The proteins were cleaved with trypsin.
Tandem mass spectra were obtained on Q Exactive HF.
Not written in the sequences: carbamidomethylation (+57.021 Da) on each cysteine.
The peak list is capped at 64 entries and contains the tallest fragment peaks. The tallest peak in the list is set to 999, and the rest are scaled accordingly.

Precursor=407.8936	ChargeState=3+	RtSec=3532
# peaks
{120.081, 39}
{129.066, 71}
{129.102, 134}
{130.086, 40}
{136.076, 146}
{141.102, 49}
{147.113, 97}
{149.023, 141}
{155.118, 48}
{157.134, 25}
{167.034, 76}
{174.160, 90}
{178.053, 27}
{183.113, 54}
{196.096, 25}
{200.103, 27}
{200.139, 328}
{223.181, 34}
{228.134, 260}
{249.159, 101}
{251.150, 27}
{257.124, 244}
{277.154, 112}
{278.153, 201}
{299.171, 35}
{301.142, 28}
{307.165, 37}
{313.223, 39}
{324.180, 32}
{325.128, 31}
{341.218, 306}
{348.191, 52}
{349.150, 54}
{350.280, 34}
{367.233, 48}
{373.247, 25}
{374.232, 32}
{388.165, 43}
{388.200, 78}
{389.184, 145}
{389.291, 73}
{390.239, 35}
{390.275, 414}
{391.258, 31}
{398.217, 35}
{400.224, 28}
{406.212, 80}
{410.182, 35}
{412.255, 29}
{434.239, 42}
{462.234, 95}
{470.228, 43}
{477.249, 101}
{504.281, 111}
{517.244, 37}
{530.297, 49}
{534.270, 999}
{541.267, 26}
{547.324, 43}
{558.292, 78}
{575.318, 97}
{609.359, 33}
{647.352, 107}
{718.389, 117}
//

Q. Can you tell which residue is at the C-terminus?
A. Lysine [K].

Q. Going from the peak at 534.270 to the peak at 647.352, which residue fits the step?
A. A difference of 113.082 is observed; it matches leucine or isoleucine (L/I), residue mass 113.084.

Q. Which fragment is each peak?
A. 129.066 -> internal GA; 129.102 -> y1-H2O; 130.086 -> y1-NH3; 136.076 -> immonium Y; 147.113 -> y1; 200.103 -> internal AQ; 200.139 -> a2; 228.134 -> b2; 249.159 -> internal LY-CO; 257.124 -> internal GAQ; 277.154 -> internal LY; 278.153 -> y2; 313.223 -> a3; 324.180 -> y6++; 341.218 -> b3; 348.191 -> internal LYA; 388.165 -> internal GAQM; 388.200 -> y3-H2O; 389.184 -> y3-NH3; 390.239 -> internal ILY; 406.212 -> y3; 477.249 -> y4; 504.281 -> b4; 517.244 -> y5-NH3; 534.270 -> y5; 547.324 -> a5; 558.292 -> b5-NH3; 575.318 -> b5; 647.352 -> y6; 718.389 -> y7

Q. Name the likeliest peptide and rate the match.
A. NILYAIGAQMK, 99%

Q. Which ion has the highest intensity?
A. The m/z 534.270 peak is y5, meaning the last 5 residues (GAQMK), charge 1+.

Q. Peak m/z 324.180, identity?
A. The peak at m/z 324.180 belongs to y6++, i.e. the last 6 residues (IGAQMK), charge 2+.

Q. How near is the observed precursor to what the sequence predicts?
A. The calculated value is m/z 407.8935, and the resulting error is +0.2 ppm.